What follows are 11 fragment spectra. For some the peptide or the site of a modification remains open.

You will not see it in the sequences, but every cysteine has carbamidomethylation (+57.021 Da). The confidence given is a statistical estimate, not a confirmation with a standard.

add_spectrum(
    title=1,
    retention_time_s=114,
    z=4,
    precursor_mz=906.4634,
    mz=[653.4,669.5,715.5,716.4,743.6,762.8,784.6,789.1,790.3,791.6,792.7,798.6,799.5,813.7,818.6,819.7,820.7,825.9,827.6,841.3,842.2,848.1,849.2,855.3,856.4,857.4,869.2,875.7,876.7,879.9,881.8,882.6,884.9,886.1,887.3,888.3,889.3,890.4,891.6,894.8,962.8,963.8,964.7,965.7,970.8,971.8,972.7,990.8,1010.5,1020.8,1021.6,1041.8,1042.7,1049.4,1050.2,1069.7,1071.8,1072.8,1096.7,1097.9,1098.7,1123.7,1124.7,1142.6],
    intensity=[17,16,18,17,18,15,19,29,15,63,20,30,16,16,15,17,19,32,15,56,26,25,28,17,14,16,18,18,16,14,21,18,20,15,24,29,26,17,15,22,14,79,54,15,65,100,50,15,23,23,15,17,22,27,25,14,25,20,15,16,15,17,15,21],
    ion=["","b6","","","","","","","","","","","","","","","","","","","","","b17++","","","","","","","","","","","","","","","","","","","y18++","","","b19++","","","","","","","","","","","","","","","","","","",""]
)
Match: IIDTLIDSGADALELGVPFSDPLADGPTIQN(deam)ANLR [10%] / IIDTLIDSGADALELGVPFSDPLADGPTIQNAN(deam)LR [5%] / IIDTLIDSGADALELGVPFSDPLADGPTIQNANLR isolated at M+1 [5%] / IIDTLIDSGADALELGVPFSDPLADGPTIQ(deam)NANLR [5%] / none of these [75%]

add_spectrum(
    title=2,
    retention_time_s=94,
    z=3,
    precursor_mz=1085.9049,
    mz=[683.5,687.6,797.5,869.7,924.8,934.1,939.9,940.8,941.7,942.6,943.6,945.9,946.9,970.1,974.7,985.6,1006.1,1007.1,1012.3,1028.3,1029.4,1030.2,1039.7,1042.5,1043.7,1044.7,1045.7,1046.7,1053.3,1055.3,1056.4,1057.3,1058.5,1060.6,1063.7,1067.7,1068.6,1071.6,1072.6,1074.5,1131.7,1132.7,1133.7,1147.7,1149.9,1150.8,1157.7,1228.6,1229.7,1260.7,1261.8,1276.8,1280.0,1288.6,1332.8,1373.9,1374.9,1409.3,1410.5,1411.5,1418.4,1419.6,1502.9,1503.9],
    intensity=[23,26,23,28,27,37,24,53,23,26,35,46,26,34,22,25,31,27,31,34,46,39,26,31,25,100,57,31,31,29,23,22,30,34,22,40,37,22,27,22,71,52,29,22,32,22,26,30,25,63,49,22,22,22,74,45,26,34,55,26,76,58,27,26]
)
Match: unidentified

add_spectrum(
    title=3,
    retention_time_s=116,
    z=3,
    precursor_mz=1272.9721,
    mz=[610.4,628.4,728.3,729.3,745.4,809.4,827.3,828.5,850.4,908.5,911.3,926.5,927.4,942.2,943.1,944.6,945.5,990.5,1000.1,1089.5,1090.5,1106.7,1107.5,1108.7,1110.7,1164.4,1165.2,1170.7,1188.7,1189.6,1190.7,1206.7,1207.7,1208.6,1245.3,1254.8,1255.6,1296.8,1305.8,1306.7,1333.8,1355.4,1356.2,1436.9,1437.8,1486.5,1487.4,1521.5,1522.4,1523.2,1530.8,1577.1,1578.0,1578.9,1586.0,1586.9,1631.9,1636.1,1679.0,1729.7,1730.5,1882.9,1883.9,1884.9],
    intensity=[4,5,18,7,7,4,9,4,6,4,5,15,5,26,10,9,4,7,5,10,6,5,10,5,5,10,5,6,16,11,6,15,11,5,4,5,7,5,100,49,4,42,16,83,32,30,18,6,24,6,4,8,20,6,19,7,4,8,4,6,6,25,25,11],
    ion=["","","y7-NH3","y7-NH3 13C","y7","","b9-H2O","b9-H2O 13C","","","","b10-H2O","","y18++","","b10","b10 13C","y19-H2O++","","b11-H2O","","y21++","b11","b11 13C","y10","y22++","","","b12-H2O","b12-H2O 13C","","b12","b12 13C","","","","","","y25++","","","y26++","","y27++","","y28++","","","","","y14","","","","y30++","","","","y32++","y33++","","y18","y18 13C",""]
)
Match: TGSITSVQAVYVPADDLTDPSPATTFAHLDATVVLSR isolated at M+1 [75%] / none of these [25%]

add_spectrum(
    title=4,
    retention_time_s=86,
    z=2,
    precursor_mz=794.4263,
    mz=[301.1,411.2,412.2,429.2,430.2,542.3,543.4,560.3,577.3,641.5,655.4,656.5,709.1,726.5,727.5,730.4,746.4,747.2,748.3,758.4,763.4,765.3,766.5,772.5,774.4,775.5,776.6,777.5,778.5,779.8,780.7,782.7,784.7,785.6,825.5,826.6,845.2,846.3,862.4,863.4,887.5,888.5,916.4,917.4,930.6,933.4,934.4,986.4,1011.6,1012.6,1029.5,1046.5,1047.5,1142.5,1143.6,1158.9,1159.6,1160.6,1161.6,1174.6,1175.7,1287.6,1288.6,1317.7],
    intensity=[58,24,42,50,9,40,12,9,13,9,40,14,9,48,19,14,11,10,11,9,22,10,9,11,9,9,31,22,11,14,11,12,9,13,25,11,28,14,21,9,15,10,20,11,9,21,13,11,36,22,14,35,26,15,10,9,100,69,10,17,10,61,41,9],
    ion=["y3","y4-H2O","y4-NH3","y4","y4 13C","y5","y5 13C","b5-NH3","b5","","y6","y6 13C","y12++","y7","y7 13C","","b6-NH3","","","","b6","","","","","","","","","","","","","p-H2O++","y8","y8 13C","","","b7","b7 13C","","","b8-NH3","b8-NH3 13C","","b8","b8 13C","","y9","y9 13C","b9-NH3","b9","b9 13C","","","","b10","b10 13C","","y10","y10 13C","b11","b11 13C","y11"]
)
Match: GNVE(me)YWVALIQPGK [90%]
Monoisotopic mass: 1586.8457 Da | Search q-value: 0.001

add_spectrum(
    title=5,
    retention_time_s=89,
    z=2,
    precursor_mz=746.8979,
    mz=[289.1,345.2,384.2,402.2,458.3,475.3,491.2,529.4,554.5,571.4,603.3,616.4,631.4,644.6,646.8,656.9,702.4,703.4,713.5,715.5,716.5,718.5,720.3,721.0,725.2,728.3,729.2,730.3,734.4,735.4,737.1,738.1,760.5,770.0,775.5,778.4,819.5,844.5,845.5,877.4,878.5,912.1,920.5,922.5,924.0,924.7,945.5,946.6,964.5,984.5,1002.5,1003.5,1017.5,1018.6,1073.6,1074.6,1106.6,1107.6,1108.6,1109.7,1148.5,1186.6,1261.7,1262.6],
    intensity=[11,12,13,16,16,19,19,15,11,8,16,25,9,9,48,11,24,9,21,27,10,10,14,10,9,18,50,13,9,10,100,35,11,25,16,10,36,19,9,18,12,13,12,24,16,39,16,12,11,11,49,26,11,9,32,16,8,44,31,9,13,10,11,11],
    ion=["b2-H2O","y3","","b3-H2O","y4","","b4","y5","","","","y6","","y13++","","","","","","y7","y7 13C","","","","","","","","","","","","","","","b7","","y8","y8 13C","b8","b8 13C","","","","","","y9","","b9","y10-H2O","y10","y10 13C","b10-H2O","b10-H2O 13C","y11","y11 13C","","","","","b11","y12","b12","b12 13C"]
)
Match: (ac)-YTLAGTEVSALLGR [75%] / none of these [25%]

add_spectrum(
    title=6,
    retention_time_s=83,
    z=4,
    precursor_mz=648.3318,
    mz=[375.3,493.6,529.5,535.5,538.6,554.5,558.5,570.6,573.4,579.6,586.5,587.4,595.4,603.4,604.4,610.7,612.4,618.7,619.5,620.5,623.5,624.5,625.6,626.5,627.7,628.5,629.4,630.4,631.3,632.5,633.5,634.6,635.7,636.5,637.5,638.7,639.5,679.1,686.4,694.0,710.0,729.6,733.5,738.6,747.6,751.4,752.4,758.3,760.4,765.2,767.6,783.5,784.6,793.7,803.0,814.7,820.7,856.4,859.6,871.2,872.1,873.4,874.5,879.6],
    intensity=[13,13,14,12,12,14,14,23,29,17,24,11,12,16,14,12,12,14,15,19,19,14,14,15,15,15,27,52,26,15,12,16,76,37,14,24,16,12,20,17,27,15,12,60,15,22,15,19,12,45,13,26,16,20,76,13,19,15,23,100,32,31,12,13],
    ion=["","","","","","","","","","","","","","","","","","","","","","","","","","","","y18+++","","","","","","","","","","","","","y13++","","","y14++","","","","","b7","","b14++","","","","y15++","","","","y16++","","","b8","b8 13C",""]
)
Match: VINDNFGIIEGLM(ox)TTVHATTATQK [40%] / none of these [60%]

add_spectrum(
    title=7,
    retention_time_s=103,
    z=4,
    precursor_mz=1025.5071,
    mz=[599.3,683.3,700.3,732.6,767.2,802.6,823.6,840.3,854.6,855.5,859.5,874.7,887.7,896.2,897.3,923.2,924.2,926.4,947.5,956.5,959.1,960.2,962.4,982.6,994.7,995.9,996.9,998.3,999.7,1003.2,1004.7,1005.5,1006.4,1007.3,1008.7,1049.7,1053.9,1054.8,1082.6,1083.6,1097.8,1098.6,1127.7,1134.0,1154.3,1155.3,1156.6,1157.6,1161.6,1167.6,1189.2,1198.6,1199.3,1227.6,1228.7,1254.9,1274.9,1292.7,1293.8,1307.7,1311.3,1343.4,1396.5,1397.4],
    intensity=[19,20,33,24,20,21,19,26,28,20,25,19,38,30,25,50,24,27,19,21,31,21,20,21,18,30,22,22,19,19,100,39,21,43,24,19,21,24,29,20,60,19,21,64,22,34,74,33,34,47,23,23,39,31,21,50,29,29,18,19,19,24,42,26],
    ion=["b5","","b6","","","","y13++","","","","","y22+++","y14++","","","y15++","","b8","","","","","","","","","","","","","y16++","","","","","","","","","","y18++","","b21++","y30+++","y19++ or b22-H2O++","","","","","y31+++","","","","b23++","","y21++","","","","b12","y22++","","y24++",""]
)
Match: VCPIETPEGPNIGLINSLSVYAQTNEYGFLETPYRR isolated at M+1 [65%] / VCPIETPEGPN(deam)IGLINSLSVYAQTNEYGFLETPYRR [10%] / VCPIETPEGPNIGLIN(deam)SLSVYAQTNEYGFLETPYRR [10%] / none of these [15%]

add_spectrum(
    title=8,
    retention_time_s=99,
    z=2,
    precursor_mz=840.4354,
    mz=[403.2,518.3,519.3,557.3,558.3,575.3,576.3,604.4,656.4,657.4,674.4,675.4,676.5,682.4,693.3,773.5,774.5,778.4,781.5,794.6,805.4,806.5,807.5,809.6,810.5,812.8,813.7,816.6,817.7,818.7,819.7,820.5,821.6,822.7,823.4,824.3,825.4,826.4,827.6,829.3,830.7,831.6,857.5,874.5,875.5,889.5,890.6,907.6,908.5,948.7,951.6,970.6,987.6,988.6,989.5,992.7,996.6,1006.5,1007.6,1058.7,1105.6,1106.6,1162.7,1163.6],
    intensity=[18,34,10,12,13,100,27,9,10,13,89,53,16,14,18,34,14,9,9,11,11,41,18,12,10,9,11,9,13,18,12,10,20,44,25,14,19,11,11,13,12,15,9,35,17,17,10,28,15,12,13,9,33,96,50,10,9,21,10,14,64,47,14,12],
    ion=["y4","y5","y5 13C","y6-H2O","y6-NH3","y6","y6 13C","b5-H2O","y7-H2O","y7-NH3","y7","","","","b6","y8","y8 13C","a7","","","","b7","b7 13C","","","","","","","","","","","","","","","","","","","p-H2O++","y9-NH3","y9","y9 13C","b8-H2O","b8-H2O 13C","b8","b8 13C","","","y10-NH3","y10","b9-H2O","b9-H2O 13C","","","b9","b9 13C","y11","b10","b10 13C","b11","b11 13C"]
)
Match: (+26)-IFSFTALTVVGDGNGR [85%] / none of these [15%]
Monoisotopic mass: 1678.8679 Da | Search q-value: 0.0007

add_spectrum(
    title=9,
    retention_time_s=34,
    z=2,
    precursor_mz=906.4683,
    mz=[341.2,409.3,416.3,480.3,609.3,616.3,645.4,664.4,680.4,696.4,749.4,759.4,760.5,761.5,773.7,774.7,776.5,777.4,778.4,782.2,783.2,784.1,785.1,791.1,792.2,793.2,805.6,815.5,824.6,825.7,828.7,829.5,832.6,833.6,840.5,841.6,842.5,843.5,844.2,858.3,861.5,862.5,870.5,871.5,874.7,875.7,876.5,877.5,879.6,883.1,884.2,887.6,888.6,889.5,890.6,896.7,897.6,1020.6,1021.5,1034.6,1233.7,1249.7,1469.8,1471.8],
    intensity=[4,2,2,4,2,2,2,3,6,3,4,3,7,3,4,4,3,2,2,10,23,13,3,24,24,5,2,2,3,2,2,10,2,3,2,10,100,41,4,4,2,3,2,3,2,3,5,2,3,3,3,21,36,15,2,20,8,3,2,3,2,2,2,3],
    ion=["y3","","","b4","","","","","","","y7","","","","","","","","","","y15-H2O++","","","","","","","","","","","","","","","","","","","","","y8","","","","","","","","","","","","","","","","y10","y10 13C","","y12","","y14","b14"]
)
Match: TKP(ox)HVNVGTIGHVDHGK [25%] / TKPH(ox)VNVGTIGHVDHGK [5%] / none of these [70%]

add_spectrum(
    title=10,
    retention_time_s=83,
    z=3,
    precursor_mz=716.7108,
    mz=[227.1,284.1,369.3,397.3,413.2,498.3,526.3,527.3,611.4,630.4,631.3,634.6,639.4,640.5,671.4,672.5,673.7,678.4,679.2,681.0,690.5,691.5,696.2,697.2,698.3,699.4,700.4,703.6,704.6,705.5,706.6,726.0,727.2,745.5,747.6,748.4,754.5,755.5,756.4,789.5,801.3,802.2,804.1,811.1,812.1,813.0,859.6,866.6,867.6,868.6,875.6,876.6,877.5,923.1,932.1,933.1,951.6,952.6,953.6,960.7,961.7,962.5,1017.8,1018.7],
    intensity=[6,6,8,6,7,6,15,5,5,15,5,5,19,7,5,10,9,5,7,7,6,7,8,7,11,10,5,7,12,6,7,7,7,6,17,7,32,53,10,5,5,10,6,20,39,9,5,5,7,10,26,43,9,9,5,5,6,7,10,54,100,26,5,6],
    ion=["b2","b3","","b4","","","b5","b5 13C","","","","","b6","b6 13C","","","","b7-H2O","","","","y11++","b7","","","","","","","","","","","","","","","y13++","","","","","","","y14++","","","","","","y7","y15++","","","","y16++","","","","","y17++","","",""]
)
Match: ILGLEIGADDYITKP(ox)FNPR [30%] / ILGLEIGADDYITKPFNP(ox)R [20%] / none of these [50%]

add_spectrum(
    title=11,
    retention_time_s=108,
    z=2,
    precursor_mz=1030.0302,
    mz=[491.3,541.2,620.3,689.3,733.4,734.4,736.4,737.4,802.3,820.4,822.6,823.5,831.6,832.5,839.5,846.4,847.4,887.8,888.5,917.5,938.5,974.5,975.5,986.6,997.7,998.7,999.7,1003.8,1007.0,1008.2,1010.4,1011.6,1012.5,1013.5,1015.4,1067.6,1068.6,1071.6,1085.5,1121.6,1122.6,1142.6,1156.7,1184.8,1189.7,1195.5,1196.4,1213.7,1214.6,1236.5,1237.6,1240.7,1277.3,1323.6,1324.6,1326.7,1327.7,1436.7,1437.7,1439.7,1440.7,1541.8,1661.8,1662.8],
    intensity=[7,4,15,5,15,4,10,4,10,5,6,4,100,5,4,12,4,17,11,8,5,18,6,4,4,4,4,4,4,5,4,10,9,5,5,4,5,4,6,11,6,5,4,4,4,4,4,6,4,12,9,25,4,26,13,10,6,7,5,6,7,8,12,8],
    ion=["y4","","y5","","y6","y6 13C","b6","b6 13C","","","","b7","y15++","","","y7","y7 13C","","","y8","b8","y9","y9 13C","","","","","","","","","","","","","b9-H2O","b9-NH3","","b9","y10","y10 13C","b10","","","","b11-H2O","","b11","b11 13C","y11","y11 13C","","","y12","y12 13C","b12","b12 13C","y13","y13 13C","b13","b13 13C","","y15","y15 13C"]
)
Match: (ac)-LELPQLSDFGALLEEQSK [85%] / none of these [15%]
Monoisotopic mass: 2058.0521 Da | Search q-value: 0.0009

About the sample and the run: Cells pelleted and boiled in SDS buffer; SDS-PAGE with six gel slices per lane; TCEP reduction, iodoacetamide alkylation, trypsin digestion; label-free HPLC-ESI-MS/MS on an LTQ Orbitrap Velos Pro. Proteolysis was carried out with trypsin. The experiment used LTQ Orbitrap Velos as its mass spectrometer. Fragment tolerance: 0.5 m/z.